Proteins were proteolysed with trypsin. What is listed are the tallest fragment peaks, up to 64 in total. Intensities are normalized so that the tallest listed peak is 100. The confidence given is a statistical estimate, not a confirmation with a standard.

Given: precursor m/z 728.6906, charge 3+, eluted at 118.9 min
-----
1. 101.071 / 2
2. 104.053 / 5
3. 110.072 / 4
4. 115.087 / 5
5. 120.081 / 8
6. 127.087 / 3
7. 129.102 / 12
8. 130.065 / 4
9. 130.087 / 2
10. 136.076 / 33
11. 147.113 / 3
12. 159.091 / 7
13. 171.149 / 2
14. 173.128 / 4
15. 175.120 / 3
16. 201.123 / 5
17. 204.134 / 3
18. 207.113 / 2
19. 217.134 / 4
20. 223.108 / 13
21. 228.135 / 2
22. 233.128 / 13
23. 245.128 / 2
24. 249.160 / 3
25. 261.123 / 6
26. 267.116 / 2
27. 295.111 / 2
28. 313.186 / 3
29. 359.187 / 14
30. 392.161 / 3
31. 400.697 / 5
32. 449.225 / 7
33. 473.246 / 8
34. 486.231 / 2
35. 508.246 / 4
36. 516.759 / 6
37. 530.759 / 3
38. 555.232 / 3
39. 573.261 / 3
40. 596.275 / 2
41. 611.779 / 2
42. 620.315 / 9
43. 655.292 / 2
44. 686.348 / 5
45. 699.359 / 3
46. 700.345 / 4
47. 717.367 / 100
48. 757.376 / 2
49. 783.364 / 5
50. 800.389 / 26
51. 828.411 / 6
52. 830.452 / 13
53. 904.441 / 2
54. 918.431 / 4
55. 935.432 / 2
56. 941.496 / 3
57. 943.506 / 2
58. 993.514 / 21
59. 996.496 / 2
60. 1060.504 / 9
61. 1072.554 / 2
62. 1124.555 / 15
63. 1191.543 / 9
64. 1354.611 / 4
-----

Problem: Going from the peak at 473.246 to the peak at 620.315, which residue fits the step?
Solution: They sit 147.069 apart, and that matches phenylalanine (F) (residue mass 147.068).

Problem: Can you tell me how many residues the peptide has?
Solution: The peptide has 19 residues.

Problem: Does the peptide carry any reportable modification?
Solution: No.

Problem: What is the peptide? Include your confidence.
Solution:
- KNQDSINPYMYLPFGSGPR (99%)

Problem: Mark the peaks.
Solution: y(1) at 175.12, y(5) at 473.25, y(6) at 620.32, y(7) at 717.37, y(7)^2 at 359.19, y(8) at 830.45, y(9) at 993.51, y(10) at 1124.56, b(4) at 486.23, b(5) at 573.26, b(6) at 686.35, b(7) at 800.39, b(7)^2 at 400.70, b(8)^2 at 449.23, b(9) at 1060.50, b(9)^2 at 530.76, b(10) at 1191.54, b(10)^2 at 596.28, b(11) at 1354.61, y(7)-18 at 699.36, y(7)-17 at 700.35, b(7)-17 at 783.36, int SI-28 at 173.13, int SI at 201.12, int PF-28 at 217.13, int IN at 228.14, int PY-28 at 233.13, int PF at 245.13, int PY at 261.12, int YM-28 at 267.12, int YM at 295.11, int PYM at 392.16, imm Q at 101.07, imm M at 104.05, imm F at 120.08, imm Y at 136.08

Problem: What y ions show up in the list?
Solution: y1, y5, y6, y7, y8, y9 and y10.